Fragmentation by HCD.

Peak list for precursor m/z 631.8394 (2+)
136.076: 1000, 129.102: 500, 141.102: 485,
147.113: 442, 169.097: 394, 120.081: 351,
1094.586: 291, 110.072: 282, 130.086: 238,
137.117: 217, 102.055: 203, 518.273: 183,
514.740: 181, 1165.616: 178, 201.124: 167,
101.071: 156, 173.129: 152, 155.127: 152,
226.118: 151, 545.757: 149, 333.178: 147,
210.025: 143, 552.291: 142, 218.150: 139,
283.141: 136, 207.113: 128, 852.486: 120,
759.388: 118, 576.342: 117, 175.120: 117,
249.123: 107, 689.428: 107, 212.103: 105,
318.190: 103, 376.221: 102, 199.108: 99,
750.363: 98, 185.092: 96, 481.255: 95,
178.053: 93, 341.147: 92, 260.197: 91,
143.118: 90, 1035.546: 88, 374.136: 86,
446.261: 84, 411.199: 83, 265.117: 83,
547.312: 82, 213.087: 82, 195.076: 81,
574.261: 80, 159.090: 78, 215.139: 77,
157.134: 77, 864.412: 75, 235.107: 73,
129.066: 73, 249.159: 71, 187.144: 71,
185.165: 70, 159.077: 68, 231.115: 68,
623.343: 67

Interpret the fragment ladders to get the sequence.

The precursor m/z of 631.8394 at charge 2+ translates to a neutral mass of 1261.664 Da.

The y series is read from the C-terminus and starts from water plus a proton (19.018):
y1 147.113: +128.095 = K
y2 218.150: +71.037 = A
y4 376.221: +158.071 = a gap, perhaps A + S, or G + T
y6 576.342: +200.121 = a gap, perhaps L/I + S, or T + V
y7 689.428: +113.086 = L/I
y8 852.486: +163.058 = Y
y ion 1094.586: +242.100 = a gap, perhaps N + Q
y ion 1165.616: +71.030 = A
Whole peptide (MH+) minus the last y ion: 97.06 = P

b series, read from the N-terminus, starting from a proton (1.007):
b2 169.097: +168.090 = a gap, perhaps A + P
b3 226.118: +57.021 = G
b4 283.141: +57.023 = G
b5 411.199: +128.058 = Q
b6 574.261: +163.062 = Y

That gives PAGGQYL<200.121><158.071>AK; these steps do not settle the rest. I and L are not distinguished.

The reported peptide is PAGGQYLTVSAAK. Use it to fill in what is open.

200.121 Da is TV, whose residues add up to 200.116.
158.071 Da is SA, whose residues add up to 158.069.
Total: 1261.667 Da calculated, 1261.664 Da from the precursor.

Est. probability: 0.99
Interpreted peaks: imm. Q = 101.071; AG internal = 129.066; y(1)-H2O = 129.102; y(1)-NH3 = 130.086; imm. Y = 136.076; a(2) = 141.102; y(1) = 147.113; SA internal = 159.077; b(2) = 169.097; LT-CO internal = 187.144; y(2)-NH3 = 201.124; LT internal = 215.139; y(2) = 218.150; b(3) = 226.118; b(4) = 283.141; y(4) = 376.221; b(5) = 411.199; b(6) = 574.261; y(6) = 576.342; y(7) = 689.428; y(8) = 852.486; y(11) = 1094.586; y(12) = 1165.616